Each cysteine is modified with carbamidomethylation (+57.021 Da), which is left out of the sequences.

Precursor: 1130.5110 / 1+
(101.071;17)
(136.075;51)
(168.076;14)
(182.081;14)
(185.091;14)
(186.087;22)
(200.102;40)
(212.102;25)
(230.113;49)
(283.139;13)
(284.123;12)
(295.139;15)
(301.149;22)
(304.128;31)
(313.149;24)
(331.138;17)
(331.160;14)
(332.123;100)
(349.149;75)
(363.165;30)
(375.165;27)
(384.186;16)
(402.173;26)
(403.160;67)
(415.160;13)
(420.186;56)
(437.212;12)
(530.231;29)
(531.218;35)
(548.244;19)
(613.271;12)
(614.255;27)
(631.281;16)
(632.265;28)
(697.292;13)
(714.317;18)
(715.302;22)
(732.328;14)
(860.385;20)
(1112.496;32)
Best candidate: QGYAQTTQAY, 99%
PTMs: none
Chemical formula: C49H71N13O18
Calculated mass: 1129.5040 Da
Intensity explained: 48%
Residues whose order the peaks leave open: Q1-G2, T6-A9
Fragment annotation: b3 349.15; b4 420.19; imm. Y 136.08; b5-NH3 531.22; parent-H2O 1112.50; y3-H2O 363.17; b5-H2O 530.23; b6-NH3 632.27; QTT-H2O internal 313.15; b2 186.09; AQT internal 301.15; b8-H2O 860.39; b5 548.24; a1 101.07; b6-H2O 631.28; b7-H2O 732.33; y1 182.08; QTT internal 331.16; AQT-H2O internal 283.14

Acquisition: Recorded for this sample: organism: Homo sapiens infected with Mycobacterium bovis BCG; strain: THP-1; material: macrophage-like cells (PMA-differentiated); treatment: infection with BCG-GFP; extract: HLA class I-bound peptides (W6/32 immunoprecipitation); fraction: pooled odd HPLC fractions. Protease digestion: not performed. The instrument used was Orbitrap Fusion Lumos.